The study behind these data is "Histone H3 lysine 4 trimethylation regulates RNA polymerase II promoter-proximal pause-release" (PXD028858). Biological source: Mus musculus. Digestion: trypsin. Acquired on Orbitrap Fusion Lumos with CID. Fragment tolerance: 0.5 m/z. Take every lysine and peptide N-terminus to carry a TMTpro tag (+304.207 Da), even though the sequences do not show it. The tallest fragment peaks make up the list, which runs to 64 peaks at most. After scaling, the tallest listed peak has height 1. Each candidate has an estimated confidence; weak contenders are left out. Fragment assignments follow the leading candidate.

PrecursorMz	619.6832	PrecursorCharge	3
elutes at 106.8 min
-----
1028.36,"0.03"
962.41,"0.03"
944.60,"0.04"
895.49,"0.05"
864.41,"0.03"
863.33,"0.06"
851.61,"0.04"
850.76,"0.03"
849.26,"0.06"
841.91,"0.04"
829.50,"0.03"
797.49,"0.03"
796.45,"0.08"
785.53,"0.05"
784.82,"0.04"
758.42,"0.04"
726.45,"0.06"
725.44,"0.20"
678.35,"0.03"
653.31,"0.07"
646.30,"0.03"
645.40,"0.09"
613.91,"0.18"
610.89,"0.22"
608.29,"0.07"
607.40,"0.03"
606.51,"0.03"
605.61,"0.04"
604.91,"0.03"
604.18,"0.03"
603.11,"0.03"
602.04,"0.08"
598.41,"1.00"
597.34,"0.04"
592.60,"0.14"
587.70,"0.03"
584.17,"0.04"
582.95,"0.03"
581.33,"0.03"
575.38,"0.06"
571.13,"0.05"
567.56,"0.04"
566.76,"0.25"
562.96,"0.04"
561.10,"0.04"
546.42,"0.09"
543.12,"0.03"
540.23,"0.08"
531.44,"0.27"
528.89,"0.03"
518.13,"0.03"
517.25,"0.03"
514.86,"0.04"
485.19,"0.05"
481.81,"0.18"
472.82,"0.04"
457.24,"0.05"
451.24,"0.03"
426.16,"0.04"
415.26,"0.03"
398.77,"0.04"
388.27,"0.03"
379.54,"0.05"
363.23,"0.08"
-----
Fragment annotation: 426.16 (y(3)), 517.25 (b(2)), 540.23 (y(4)), 546.42 (b(7)++), 613.91 (precursor-H2O+++), 645.40 (b(3)), 646.30 (b(3) 13C), 653.31 (y(5)), 758.42 (b(4)), 829.50 (b(5)), 944.60 (b(6))
Matches:
- LVQLADM(+15.99)LLNHNR	near certain
Monoisotopic mass: 1856.0263 Da; Intensity explained: 15%; Neutral mass: 1856.028 Da; Residues the ladder does not order: L1-V2, H11-R13